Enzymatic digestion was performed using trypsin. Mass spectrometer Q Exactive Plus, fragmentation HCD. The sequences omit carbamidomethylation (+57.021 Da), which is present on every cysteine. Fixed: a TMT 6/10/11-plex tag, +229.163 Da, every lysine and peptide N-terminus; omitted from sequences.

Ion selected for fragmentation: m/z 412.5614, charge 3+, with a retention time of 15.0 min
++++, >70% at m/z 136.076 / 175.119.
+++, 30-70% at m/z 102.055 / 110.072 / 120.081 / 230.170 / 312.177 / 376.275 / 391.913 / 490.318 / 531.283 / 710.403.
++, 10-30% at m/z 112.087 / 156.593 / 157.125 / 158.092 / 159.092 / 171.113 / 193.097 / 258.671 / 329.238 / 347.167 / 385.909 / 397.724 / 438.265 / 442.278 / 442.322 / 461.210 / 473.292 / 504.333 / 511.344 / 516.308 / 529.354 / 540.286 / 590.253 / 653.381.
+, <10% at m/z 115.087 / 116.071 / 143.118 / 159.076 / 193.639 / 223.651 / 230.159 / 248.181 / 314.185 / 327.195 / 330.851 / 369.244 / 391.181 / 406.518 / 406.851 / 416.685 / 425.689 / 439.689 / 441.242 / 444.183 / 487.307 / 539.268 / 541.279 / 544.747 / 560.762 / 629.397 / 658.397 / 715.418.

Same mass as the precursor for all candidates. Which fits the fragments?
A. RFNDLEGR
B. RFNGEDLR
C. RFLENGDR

Best fit: C
Count the b and y ions that match: 3 for A, 3 for B and 6 for C.

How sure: 99%
Explained peaks:
* 175.119 = y1
* 230.170 = tag ion
* 120.081 = imm(F)
* 531.283 = b7++
* 102.055 = imm(E)
* 516.308 = b2-NH3
* 461.210 = y4
* 112.087 = imm(R-NH3)
* 158.092 = y1-NH3
* 590.253 = y5
* 347.167 = y3
* 629.397 = b3-NH3
* 193.639 = b1++
* 444.183 = y4-NH3